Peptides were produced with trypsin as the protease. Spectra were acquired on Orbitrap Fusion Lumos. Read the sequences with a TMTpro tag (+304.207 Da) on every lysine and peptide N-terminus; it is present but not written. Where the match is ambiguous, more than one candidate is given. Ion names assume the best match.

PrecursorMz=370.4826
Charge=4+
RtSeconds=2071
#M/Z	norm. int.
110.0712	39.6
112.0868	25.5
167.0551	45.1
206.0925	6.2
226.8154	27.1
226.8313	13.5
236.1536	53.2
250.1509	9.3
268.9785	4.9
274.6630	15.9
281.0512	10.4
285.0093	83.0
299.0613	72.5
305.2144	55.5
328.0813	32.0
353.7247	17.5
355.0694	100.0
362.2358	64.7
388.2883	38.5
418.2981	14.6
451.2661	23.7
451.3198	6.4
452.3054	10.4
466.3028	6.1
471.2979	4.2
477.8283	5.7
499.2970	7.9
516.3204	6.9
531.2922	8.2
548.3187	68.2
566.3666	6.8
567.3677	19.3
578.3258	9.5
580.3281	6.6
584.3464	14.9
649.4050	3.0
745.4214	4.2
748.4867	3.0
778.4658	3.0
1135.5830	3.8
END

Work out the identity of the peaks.
451.2661 y3 +LYR
548.3187 y4 +P
274.6630 y4^2
362.2358 b1 +G
499.2970 b2 +H
250.1509 b2^2
466.3028 b3^2 +K
531.2922 y4-NH3
471.2979 a2
110.0712 H immonium
112.0868 R-NH3 immonium
305.2144 whole tag

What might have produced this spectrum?
GHKPLYR, 95%

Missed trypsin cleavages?
No site was missed.

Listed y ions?
y3 and y4.